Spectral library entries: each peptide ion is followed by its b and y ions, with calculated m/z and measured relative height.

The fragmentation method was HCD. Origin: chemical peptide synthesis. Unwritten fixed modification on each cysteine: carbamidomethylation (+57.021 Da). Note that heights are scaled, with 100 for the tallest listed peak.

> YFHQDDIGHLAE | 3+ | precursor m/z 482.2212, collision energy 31
```
148.060 -> I=100 (y1+)
219.098 -> I=38 (y2+)
288.632 -> I=5 (b4++)
311.139 -> I=5 (b2+)
320.177 -> I=4 (y6++)
332.182 -> I=10 (y3+)
346.145 -> I=16 (b5++)
403.659 -> I=37 (b6++)
448.198 -> I=58 (b3+)
469.241 -> I=14 (y4+)
526.262 -> I=68 (y5+)
557.241 -> I=83 (b9++)
567.762 -> I=35 (y10++)
576.257 -> I=12 (b4+)
613.783 -> I=12 (b10++)
639.346 -> I=21 (y6+)
641.297 -> I=23 (y11++)
691.283 -> I=16 (b5+)
754.373 -> I=13 (y7+)
806.310 -> I=77 (b6+)
869.400 -> I=7 (y8+)
919.394 -> I=6 (b7+)
976.416 -> I=52 (b8+)
997.458 -> I=8 (y9+)
1113.475 -> I=4 (b9+)
```

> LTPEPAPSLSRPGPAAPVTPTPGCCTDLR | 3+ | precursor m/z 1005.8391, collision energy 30
```
175.119 -> I=11 (y1+)
215.139 -> I=33 (b2+)
288.203 -> I=100 (y2+)
312.192 -> I=6 (b3+)
403.230 -> I=2 (y3+)
441.234 -> I=7 (b4+)
489.710 -> I=43 (y8++)
504.278 -> I=2 (y4+)
538.287 -> I=2 (b5+)
540.234 -> I=6 (y9++)
588.760 -> I=25 (y10++)
609.324 -> I=2 (b6+)
639.284 -> I=20 (y11++)
664.308 -> I=2 (y5+)
700.880 -> I=10 (b14++)
737.345 -> I=12 (y13++)
772.863 -> I=3 (y14++)
824.339 -> I=3 (y6+)
881.360 -> I=6 (y7+)
933.945 -> I=3 (y18++)
978.413 -> I=47 (y8+)
1055.512 -> I=6 (y20++)
1079.461 -> I=7 (y9+)
1155.570 -> I=4 (y22++)
1176.514 -> I=60 (y10+)
1204.096 -> I=61 (y23++)
1239.615 -> I=10 (y24++)
1277.561 -> I=18 (y11+)
1288.141 -> I=85 (y25++)
1352.663 -> I=4 (y26++)
1376.630 -> I=4 (y12+)
1400.753 -> I=8 (b14+)
1401.189 -> I=18 (y27++)
1473.682 -> I=12 (y13+)
1544.720 -> I=3 (y14+)
```

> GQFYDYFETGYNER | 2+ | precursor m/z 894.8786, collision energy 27
```
175.119 -> I=9 (y1+)
186.087 -> I=100 (b2+)
304.162 -> I=5 (y2+)
333.156 -> I=58 (b3+)
418.204 -> I=18 (y3+)
496.219 -> I=7 (b4+)
581.268 -> I=11 (y4+)
589.759 -> I=1 (y9++)
611.246 -> I=11 (b5+)
638.289 -> I=45 (y5+)
647.273 -> I=1 (y10++)
728.804 -> I=2 (y11++)
739.337 -> I=65 (y6+)
774.309 -> I=10 (b6+)
802.339 -> I=5 (y12++)
866.368 -> I=1 (y13++)
868.380 -> I=73 (y7+)
921.378 -> I=6 (b7+)
1015.448 -> I=98 (y8+)
1050.420 -> I=4 (b8+)
1151.468 -> I=2 (b9+)
1178.511 -> I=67 (y9+)
1208.490 -> I=1 (b10+)
1293.538 -> I=87 (y10+)
1456.602 -> I=60 (y11+)
1603.670 -> I=31 (y12+)
```

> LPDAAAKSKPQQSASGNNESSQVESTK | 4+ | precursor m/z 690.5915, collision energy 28
```
147.113 -> I=5 (y1+)
211.144 -> I=5 (b2+)
248.160 -> I=5 (y2+)
326.171 -> I=4 (b3+)
335.193 -> I=22 (y3+)
346.185 -> I=2 (y6++)
389.701 -> I=4 (y7++)
397.208 -> I=4 (b4+)
433.217 -> I=4 (y8++)
441.756 -> I=1 (b9++)
464.235 -> I=25 (y4+)
468.245 -> I=5 (b5+)
494.263 -> I=1 (b15+++)
513.271 -> I=1 (b16+++)
539.282 -> I=4 (b6+)
551.285 -> I=7 (b17+++)
554.311 -> I=2 (b11++)
563.304 -> I=32 (y5+)
589.299 -> I=23 (b18+++)
632.313 -> I=21 (b19+++)
661.324 -> I=5 (b20+++)
661.857 -> I=2 (b13++)
667.377 -> I=3 (b7+)
669.319 -> I=4 (y19+++)
691.362 -> I=32 (y6+)
697.375 -> I=10 (b14++)
740.891 -> I=9 (b15++)
766.044 -> I=2 (b23+++)
769.402 -> I=11 (b16++)
778.394 -> I=53 (y7+)
788.386 -> I=1 (y23+++)
826.424 -> I=58 (b17++)
865.426 -> I=100 (y8+)
882.504 -> I=3 (b9+)
883.445 -> I=46 (b18++)
947.966 -> I=10 (b19++)
991.482 -> I=4 (b20++)
994.469 -> I=9 (y9+)
1034.998 -> I=2 (b21++)
1099.028 -> I=2 (b22++)
1108.512 -> I=2 (y10+)
```

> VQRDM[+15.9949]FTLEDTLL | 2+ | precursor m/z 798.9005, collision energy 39
```
132.102 -> I=21 (y1+)
228.134 -> I=28 (b2+)
245.186 -> I=56 (y2+)
384.235 -> I=21 (b3+)
397.187 -> I=8 (b6++)
447.711 -> I=29 (b7++)
499.262 -> I=48 (b4+)
504.253 -> I=15 (b8++)
646.298 -> I=41 (b5+)
793.366 -> I=40 (b6+)
894.414 -> I=100 (b7+)
1007.498 -> I=63 (b8+)
1136.541 -> I=29 (b9+)
1251.567 -> I=61 (b10+)
1352.615 -> I=11 (b11+)
```